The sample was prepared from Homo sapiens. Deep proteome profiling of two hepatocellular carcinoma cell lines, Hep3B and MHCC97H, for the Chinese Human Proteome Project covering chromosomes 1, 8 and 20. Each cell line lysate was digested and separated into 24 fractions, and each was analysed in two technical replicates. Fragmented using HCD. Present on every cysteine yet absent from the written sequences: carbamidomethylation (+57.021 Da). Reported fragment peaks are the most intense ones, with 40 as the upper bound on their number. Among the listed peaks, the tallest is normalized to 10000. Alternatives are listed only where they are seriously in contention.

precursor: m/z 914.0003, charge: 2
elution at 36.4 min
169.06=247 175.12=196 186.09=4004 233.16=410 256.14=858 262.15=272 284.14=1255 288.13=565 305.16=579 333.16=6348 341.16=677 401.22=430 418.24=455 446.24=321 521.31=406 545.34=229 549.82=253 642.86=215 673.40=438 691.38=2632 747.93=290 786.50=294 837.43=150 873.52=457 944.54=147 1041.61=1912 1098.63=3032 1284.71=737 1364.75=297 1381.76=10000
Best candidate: ANFIPWGPASIQVALSR (prob. 99%)
Modified residues: none; Chemical formula: C85H131N23O22; Precursor error: +1.2 ppm; Order not fixed by the main ion series: A1-N2, S10-I11, V13-L15
Fragment annotation:
169.06=247(b(2)-NH3) 175.12=196(y(1)) 186.09=4004(b(2)) 233.16=410(?) 256.14=858(PW-CO internal) 262.15=272(y(2)) 284.14=1255(PW internal) 288.13=565(?) 305.16=579(a(3)) 333.16=6348(b(3)) 341.16=677(PWG internal) 401.22=430(?) 418.24=455(a(4)) 446.24=321(b(4)) 521.31=406(y(10) 2+) 545.34=229(y(5)) 549.82=253(y(11) 2+) 642.86=215(y(12) 2+) 673.40=438(y(6)) 691.38=2632(y(13) 2+) 747.93=290(y(14) 2+) 786.50=294(?) 837.43=150(?) 873.52=457(y(8)) 944.54=147(y(9)) 1041.61=1912(y(10)) 1098.63=3032(y(11)) 1284.71=737(y(12)) 1364.75=297(?) 1381.76=10000(y(13))